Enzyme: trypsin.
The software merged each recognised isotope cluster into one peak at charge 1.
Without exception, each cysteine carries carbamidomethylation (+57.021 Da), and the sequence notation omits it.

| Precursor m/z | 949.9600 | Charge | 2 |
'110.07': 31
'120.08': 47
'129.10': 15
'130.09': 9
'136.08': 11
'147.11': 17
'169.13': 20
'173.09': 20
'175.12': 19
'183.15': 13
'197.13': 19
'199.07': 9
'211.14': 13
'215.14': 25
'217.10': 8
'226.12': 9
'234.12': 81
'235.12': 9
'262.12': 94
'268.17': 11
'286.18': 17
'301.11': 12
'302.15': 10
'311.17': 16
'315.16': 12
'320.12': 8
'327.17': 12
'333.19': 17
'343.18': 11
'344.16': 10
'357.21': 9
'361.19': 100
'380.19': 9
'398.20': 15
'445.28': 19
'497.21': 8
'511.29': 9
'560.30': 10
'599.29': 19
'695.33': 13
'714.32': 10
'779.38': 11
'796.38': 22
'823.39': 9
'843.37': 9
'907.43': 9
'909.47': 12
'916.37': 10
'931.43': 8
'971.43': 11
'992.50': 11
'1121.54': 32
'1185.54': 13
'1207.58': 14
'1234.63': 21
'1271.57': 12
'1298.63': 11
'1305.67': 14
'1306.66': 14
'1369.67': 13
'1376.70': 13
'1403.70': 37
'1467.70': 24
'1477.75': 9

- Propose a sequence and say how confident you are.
  NFVAPVNSVQFM[+15.9949]SEWK
Confidence: high, 99%

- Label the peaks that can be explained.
  - 361.19: b3
- 262.12: b2
- 234.12: a2
- 120.08: imm(F)
- 1403.70: y12-64
- 1467.70: y12
- 147.11: y1
- 333.19: y2
- 311.17: internal-PVN
- 398.20: internal-PVNS
- 129.10: y1-18
- 1207.58: y10-64
- 315.16: internal-SVQ
- 1271.57: y10
- 971.43: y7
- 268.17: internal-VAP
- 343.18: b3-18
- 779.38: y6-64
- 344.16: b3-17
- 843.37: y6
- 907.43: y7-64
- 130.09: y1-17

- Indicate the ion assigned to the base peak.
  The ion b3 accounts for m/z 361.19: the first 3 residues (NFV), charge 1+.

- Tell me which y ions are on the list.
  y1, y2, y6, y7, y10 and y12.

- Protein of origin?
  RNA polymerase II-associated protein 3 (LOC118266110, A0A9R0DQH2, Spodoptera frugiperda), residues 387 to 402; it is shared, with other genes numbering 1.